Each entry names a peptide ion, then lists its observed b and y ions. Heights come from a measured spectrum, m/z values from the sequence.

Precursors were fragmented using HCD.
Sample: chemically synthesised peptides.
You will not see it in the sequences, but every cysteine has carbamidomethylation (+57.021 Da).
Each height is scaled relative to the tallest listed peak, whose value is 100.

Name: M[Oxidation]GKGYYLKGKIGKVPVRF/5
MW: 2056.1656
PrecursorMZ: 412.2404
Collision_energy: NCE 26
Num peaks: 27
166.086 3 y_1
249.162 3 y_6+++
259.658 87 y_4++
305.864 2 y_8+++
309.192 7 y_5++
322.187 11 y_2
367.569 1 y_10+++
401.750 6 y_7++
410.268 7 y_11+++
421.256 21 y_3
447.962 19 y_12+++
458.292 5 y_8++
480.939 13 b_13+++
502.317 25 y_13+++
513.962 6 b_14+++
518.309 100 y_4
550.851 9 y_10++
553.244 3 b_5
571.805 1 b_10++
575.679 9 y_15+++
614.898 7 y_11++
617.377 6 y_5
618.377 2 y_16+++
671.440 1 y_12++
716.307 1 b_6
802.493 1 y_7
829.391 1 b_7

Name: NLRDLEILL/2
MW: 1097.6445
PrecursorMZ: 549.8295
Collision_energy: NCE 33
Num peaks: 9
132.102 11 y_1
245.186 19 y_2
371.198 3 b_6++
384.235 1 b_3
499.262 3 b_4
612.346 4 b_5
741.389 100 b_6
854.473 84 b_7
967.557 16 b_8

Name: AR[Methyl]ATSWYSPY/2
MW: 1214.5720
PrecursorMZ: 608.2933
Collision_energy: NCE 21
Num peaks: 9
279.134 97 y_2
366.166 22 y_3
425.714 2 b_7++
469.230 5 b_8++
517.756 5 b_9++
529.229 1 y_4
687.357 4 b_6
850.421 26 b_7
937.453 100 b_8

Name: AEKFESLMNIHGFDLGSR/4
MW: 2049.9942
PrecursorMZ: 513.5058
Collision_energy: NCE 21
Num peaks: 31
201.087 6 b_2
216.632 2 y_4++
262.151 2 y_2
303.150 4 b_5++
319.172 15 y_3
346.666 6 b_6++
403.208 6 b_7++
416.205 9 y_11+++
432.257 5 y_4
444.720 7 y_8++
453.899 6 y_12+++
468.728 2 b_8++
476.250 1 b_4
482.910 3 y_13+++
501.262 6 y_9++
540.589 2 b_14+++
547.283 2 y_5
558.283 44 y_10++
605.293 6 b_5
617.645 23 y_16+++
623.803 100 y_11++
660.660 13 y_17+++
680.346 14 y_12++
692.325 21 b_6
723.862 10 y_13++
751.373 5 y_7
788.383 1 y_14++
805.409 13 b_7
810.380 13 b_14++
861.917 1 y_15++
888.432 3 y_8

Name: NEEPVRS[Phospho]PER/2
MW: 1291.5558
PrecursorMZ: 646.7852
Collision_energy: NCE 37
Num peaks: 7
175.119 98 y_1
244.093 52 b_2
373.135 18 b_3
401.214 100 y_3
460.721 21 y_7++
725.358 12 b_6
920.435 7 y_7

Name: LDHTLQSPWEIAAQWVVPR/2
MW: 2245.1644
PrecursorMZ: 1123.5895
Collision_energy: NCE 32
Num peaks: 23
175.119 6 y_1
272.172 29 y_2
366.177 30 b_3
371.240 10 y_3
467.225 39 b_4
580.309 24 b_5
656.388 10 y_5
708.367 34 b_6
784.446 9 y_6
795.400 24 b_7
855.484 12 y_7
926.521 19 y_8
1009.534 12 y_17++
1039.605 16 y_9
1168.647 10 y_10
1207.574 9 b_10
1354.727 10 y_11
1451.779 100 y_12
1538.811 70 y_13
1666.870 29 y_14
1776.870 5 b_15
1779.954 24 y_15
1881.002 15 y_16

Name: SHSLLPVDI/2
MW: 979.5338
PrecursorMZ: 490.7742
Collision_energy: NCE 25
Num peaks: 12
132.102 32 y_1
225.098 9 b_2
247.129 73 y_2
318.179 25 b_6++
346.197 1 y_3
367.713 2 b_7++
425.214 25 b_4
443.250 20 y_4
538.298 100 b_5
635.351 8 b_6
734.420 35 b_7
849.446 36 b_8

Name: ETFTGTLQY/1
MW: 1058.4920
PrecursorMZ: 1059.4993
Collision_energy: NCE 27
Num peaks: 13
231.098 11 b_2
310.140 100 y_2
378.166 22 b_3
423.224 43 y_3
479.214 43 b_4
524.271 14 y_4
536.235 27 b_5
581.293 24 y_5
637.283 81 b_6
682.341 57 y_6
750.367 70 b_7
829.409 30 y_7
878.425 51 b_8